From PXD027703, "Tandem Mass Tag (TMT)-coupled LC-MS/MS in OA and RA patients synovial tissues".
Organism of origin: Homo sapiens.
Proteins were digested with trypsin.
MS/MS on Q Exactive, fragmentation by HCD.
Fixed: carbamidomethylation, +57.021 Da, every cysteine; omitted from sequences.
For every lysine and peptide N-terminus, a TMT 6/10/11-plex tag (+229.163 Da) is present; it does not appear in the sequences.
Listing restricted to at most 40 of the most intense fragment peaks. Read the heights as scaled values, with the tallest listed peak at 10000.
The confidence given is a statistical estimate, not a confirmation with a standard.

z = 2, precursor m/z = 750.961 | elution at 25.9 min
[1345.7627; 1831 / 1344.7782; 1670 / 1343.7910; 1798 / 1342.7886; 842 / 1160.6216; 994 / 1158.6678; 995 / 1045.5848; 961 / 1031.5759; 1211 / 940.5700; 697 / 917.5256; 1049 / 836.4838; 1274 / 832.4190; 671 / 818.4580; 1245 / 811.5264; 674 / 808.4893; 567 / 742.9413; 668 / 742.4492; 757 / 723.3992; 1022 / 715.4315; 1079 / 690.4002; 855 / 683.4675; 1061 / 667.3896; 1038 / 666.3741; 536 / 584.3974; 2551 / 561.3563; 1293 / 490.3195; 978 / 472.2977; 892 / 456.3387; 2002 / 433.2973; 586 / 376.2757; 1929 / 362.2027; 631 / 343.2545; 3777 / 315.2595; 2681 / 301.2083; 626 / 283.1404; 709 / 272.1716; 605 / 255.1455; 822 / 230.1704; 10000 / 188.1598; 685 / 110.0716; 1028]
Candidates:
#1 IIQVQEANK | 0.99
Molecular formula: C61[13C]8H119N15[15N]2O19
Matched intensity: 61%
Organism: Homo sapiens
Termini: one end was not made by the enzyme
Ions assigned:
230.1704,intact tag
315.2595,a1
343.2545,b1
376.2757,y1
456.3387,b2
490.3195,y2
561.3563,y3
584.3974,b3
683.4675,b4
690.4002,y4
742.4492,prec-NH3++
811.5264,b5
818.4580,y5
917.5256,y6
940.5700,b6
1045.5848,y7
1158.6678,y8